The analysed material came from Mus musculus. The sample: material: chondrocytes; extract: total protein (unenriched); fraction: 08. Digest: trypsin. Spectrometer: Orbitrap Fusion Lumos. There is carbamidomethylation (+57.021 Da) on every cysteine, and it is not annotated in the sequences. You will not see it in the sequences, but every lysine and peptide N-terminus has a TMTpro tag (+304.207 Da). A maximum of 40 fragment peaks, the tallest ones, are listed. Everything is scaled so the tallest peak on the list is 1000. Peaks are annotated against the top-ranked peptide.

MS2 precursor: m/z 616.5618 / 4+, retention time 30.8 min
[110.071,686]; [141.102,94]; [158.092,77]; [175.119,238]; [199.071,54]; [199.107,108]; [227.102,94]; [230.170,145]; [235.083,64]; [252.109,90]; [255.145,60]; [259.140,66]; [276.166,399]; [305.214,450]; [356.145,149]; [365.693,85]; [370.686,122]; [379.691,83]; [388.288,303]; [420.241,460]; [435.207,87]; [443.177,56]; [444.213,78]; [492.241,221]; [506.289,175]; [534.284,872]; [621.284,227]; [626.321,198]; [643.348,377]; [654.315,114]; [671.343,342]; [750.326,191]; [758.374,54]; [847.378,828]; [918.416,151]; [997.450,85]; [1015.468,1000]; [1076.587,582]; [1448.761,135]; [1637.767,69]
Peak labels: 175.119 y1 +R; 276.166 y2 +T; 492.241 y4 +SE; 621.284 y5 +E; 750.326 y6 +E; 847.378 y7 +P; 918.416 y8 +A; 1015.468 y9 +P; 420.241 b1 +D; 534.284 b2 +N; 671.343 b3 +H; 758.374 b4 +S; 379.691 b4++; 444.213 b5++ +E; 1448.761 b7 +EK; 158.092 y1-NH3; 259.140 y2-NH3; 997.450 y9-H2O; 654.315 b3-NH3; 370.686 b4-H2O++; 435.207 b5-H2O++; 506.289 a2; 643.348 a3; 199.107 internal PE-CO; 227.102 internal PE; 252.109 internal NH; 356.145 internal PEE; 443.177 internal PEES; 110.071 H immonium; 305.214 tag ion
Putative peptide: DNHSEEKPAPEESETR
How sure: very high
PTMs: only the fixed ones; Calculated mass: 2462.2171 Da; Error: +0.4 ppm; Species: Mus musculus; Residues whose order the peaks leave open: E6-K7, S13-E14